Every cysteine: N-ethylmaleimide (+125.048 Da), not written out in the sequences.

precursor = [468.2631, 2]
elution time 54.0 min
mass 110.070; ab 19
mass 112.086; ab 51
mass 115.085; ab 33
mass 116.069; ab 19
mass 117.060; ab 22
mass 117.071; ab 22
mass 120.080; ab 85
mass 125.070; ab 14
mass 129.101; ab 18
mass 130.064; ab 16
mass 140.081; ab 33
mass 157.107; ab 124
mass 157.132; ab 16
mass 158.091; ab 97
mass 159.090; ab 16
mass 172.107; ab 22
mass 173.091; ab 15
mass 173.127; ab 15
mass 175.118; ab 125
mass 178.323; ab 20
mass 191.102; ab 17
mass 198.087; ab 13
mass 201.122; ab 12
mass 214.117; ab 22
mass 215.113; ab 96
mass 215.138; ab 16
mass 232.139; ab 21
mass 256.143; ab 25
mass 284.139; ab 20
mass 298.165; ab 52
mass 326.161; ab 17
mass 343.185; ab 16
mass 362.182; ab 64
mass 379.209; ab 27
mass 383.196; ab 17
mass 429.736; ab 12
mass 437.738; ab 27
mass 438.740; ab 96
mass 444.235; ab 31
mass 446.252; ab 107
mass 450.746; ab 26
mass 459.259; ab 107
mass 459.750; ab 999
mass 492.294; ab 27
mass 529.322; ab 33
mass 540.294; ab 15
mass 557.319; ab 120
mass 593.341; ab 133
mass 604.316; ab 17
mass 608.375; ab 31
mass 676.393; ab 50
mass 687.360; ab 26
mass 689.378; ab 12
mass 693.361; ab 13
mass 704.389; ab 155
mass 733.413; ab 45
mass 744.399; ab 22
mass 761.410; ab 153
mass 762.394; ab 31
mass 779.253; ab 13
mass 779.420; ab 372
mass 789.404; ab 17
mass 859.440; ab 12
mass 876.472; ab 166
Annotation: 175.12 -> y1 +R, 232.14 -> y2 +G, 379.21 -> y3 +F, 492.29 -> y4 +L, 593.34 -> y5 +T, 779.42 -> y6 +W, 343.19 -> b2 +RW, 444.24 -> b3 +T, 557.32 -> b4 +L, 704.39 -> b5 +F, 761.41 -> b6 +G, 157.11 -> y1-H2O, 158.09 -> y1-NH3, 215.11 -> y2-NH3, 362.18 -> y3-NH3, 762.39 -> y6-NH3, 326.16 -> b2-NH3, 540.29 -> b4-NH3, 687.36 -> b5-NH3, 529.32 -> a4, 676.39 -> a5, 733.41 -> a6, 459.26 -> p-H2O++, 459.75 -> p-NH3++, 215.14 -> int(TL), 112.09 -> imm R-NH3, 120.08 -> imm F, 159.09 -> imm W
First choice: RWTLFGR - 99%
Mods: none
Molecular formula: C44H66N14O9
Monoisotopic mass: 934.5137 Da
Share of listed intensity explained: 75%
Bond coverage: 6 of 6
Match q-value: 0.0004
Neutral mass: 934.512 Da
Order taken from the database: none

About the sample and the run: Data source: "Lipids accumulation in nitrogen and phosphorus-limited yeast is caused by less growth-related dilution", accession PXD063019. Species in the dataset: Yarrowia lipolytica and Rhodotorula toruloides. Sample details: strain: IFO0880; material: cells; method: label-free data-dependent acquisition, Orbitrap Fusion Lumos. The protein sample was treated with trypsin for digestion. Fragmentation: HCD.